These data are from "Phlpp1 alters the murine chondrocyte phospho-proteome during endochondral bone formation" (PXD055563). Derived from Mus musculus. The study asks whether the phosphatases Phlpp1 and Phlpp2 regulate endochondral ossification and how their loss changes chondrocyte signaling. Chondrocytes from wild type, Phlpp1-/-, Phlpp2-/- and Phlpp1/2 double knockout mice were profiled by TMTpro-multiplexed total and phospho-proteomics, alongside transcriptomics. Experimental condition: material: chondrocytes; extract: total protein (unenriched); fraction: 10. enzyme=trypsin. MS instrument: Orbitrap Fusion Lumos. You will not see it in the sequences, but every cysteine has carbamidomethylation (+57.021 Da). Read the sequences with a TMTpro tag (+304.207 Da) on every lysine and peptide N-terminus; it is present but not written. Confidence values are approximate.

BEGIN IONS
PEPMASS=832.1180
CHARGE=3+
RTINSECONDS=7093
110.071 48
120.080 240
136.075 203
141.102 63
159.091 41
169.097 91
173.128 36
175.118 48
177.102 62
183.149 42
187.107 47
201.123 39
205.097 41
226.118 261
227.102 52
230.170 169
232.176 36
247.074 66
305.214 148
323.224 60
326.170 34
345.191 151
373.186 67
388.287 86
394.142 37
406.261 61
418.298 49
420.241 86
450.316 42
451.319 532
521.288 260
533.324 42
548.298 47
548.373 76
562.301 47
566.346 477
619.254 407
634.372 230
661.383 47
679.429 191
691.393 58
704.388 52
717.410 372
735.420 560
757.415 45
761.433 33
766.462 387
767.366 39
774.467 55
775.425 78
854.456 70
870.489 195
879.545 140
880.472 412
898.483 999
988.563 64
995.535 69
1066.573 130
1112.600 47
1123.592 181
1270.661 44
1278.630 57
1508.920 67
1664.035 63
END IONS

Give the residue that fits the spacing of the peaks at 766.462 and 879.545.
The residue mass of leucine or isoleucine (L/I) is 113.084, which matches the gap of 113.083.

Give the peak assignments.
y1+ at 451.319 | y2+ at 566.346 | y3+ at 679.429 | y4+ at 766.462 | y5+ at 879.545 | y13++ at 880.472 | b1+ at 406.261 | b2+ at 521.288 | b3+ at 634.372 | b4+ at 735.420 | b5+ at 898.483 | b6+ at 995.535 | b7+ at 1066.573 | b8+ at 1123.592 | b9+ at 1270.661 | b4-H2O+ at 717.410 | a5+ at 870.489 | int. PA-CO at 141.102 | int. PA at 169.097 | int. IS-CO at 173.128 | int. GF-CO at 177.102 | int. IS at 201.123 | int. GF at 205.097 | int. PAG at 226.118 | int. MD at 247.074 | int. PAGF at 373.186 | int. FMD at 394.142 | int. PAGFMD at 619.254 | imm. F at 120.080 | imm. Y at 136.075 | cleaved tag at 305.214

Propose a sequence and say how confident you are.
TDITYPAGFMDVISIDK, 99%

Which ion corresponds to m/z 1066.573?
What appears at m/z 1066.573 is b7+, namely the first 7 residues (TDITYPA), charge 1+.